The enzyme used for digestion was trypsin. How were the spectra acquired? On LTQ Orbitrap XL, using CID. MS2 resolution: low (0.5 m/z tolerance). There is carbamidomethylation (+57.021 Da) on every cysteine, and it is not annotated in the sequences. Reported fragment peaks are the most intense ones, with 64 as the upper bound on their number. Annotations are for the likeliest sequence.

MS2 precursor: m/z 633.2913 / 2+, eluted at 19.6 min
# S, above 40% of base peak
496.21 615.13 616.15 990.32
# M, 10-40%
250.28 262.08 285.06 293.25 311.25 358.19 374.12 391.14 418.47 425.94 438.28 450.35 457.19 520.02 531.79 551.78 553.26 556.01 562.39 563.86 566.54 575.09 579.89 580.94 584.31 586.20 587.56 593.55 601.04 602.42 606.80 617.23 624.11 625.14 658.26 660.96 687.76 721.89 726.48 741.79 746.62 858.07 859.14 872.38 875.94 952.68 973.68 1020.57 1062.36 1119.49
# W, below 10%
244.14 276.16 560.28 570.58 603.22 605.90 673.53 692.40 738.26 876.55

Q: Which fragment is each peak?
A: 262.08 y2; 438.28 y7^2+; 990.32 y8; 496.21 y8^2+; 276.16 b2; 391.14 b3; 520.02 b4; 1119.49 b9; 374.12 b3-NH3; 624.11 p-H2O^2+

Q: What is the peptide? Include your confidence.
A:
1. FQDEEAQRDK, 99%